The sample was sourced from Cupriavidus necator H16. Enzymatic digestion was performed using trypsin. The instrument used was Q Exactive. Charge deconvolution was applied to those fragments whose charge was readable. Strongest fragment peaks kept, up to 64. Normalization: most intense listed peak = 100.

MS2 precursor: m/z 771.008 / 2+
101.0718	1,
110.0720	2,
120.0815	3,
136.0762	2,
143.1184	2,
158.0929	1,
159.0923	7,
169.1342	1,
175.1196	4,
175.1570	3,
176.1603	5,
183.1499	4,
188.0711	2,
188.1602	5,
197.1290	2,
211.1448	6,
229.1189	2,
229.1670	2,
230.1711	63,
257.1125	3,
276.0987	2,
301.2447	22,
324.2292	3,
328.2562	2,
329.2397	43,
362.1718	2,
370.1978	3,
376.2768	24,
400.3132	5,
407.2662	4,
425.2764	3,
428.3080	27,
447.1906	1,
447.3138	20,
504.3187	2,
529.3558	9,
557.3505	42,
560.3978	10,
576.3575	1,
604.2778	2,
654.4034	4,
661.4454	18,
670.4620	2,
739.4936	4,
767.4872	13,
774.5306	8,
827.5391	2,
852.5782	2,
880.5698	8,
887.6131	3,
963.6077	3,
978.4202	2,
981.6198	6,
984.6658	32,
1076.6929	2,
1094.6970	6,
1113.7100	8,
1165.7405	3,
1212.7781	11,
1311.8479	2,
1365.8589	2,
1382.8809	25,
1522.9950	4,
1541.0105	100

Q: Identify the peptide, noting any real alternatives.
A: [TMT6plex]-VVEPLITLAK[TMT6plex]
Reliability: very strong, 99%

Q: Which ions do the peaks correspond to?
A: 183.1499 int PL-CO, 211.1448 int PL, 229.1189 int VE, 230.1711 tag ion, 301.2447 a1, 324.2292 int PLI, 329.2397 b1, 376.2768 y1, 400.3132 a2, 425.2764 int PLIT, 428.3080 b2, 447.3138 y2, 529.3558 a3, 557.3505 b3, 560.3978 y3, 654.4034 b4, 661.4454 y4, 739.4936 a5, 767.4872 b5, 774.5306 y5, 852.5782 a6, 880.5698 b6, 887.6131 y6, 963.6077 b7-H2O, 981.6198 b7, 984.6658 y7, 1076.6929 b8-H2O, 1094.6970 b8, 1113.7100 y8, 1165.7405 b9, 1212.7781 y9, 1541.0105 precursor